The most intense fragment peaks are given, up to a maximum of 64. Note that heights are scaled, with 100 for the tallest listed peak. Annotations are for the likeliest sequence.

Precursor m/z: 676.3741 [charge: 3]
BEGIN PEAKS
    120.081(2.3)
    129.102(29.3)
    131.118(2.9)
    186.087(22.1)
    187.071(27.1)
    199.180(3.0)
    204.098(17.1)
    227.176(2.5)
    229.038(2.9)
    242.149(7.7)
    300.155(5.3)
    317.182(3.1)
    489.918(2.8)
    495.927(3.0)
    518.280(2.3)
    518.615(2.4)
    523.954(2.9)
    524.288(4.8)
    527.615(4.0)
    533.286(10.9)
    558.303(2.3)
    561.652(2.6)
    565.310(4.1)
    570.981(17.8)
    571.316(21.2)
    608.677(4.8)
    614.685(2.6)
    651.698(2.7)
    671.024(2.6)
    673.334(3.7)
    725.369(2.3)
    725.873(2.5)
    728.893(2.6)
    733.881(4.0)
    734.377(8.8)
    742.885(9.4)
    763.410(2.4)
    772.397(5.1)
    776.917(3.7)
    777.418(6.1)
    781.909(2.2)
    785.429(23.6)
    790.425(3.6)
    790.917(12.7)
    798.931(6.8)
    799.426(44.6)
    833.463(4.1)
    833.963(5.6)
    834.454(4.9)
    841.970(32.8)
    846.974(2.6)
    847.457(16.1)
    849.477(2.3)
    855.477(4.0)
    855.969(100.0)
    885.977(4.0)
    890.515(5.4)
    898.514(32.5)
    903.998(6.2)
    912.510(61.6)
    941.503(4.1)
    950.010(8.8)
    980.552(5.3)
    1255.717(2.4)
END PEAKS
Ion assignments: 204.10 y2+ | 317.18 y3+ | 524.29 y9++ | 885.98 y15++ | 950.01 y17++ | 980.55 b9+ | 742.89 b13++ | 799.43 b14++ | 855.97 b15++ | 912.51 b16++ | 186.09 y2-H2O+ | 187.07 y2-NH3+ | 300.16 y3-NH3+ | 941.50 y17-NH3++ | 120.08 b3-H2O++ | 733.88 b13-H2O++ | 734.38 b13-NH3++ | 790.43 b14-H2O++ | 790.92 b14-NH3++ | 847.46 b15-NH3++ | 904.00 b16-NH3++ | 199.18 IL-CO internal | 227.18 IL internal | 242.15 LQ internal
ID: KGAPERILDRC[Carbamidomethyl]STILLQG - good
PTMs: carbamidomethylation on C11; Chemical formula: C86H151N27O27S; Calculated mass: 2026.0993 Da; Precursor error: +0.6 ppm; Matched intensity: 58%; Bonds covered: 7 of 17; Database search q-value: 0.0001; Taxon: Homo sapiens; Precursor neutral mass: 2026.100 Da; Residues the ladder does not order: G2-A3, P4-D9, R10-T13, Q17-G18
Probably mixed in: KC[Carbamidomethyl]AVVDVPFGGAKAGVKINP (3+, m/z 676.38): 558.30 b5+ | 673.33 b6+ | 772.40 b7+ | 1255.72 y13+

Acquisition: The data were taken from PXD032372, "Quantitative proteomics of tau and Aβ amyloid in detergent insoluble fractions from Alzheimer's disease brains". The analysed material came from Homo sapiens. Digestion was done with Lys-N. For these measurements the instrument was Orbitrap Eclipse and fragmentation was done by HCD.